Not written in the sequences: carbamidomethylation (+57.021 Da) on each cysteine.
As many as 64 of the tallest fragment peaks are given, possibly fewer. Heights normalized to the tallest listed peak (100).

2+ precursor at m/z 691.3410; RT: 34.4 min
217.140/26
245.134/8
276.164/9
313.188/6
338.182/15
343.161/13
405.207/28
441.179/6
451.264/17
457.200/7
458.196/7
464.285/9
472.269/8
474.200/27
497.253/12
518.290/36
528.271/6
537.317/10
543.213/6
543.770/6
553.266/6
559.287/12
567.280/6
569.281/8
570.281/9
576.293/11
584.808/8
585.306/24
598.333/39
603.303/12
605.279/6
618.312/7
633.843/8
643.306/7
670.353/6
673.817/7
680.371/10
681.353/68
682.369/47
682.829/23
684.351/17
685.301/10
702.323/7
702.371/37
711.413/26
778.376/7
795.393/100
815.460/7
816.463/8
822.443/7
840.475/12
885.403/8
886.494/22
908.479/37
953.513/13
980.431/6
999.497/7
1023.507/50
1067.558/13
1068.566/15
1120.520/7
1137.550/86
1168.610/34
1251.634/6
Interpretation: MLNDLNYLETR
Confidence: 99%
Chemical formula: C59H96N16O20S
Calculated mass: 1380.6708 Da
Cleavages seen: 8 of 10
Measured neutral mass: 1380.667 Da
Residues the ladder does not order: M1-L2, T10-R11
Identified fragments: {"y6": 795.393, "y9": 1137.550, "y5": 681.353, "y8": 1023.507, "y7": 908.479, "y4": 518.290, "y3": 405.207, "b4": 474.200, "precursor-NH3²⁺": 682.829, "int LND": 343.161, "y2": 276.164, "b2": 245.134, "y9²⁺": 569.281, "int NDLN": 457.200, "y6-NH3": 778.376, "y9-NH3": 1120.520}
Likely interfering peptide: VITNNQLFIYR/2 at m/z 690.88, with y2 338.182, y3 451.264, y4 598.333, b6 670.353, y5 711.413, y7 953.513, y8 1067.558, y9 1168.610

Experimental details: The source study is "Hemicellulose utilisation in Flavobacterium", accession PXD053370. The sample was taken from Flavobacterium sp. F52. Recorded for this sample: material: whole cells; medium: minimal A medium with glucose. The digest was prepared with trypsin. Instrument of acquisition: Orbitrap Fusion.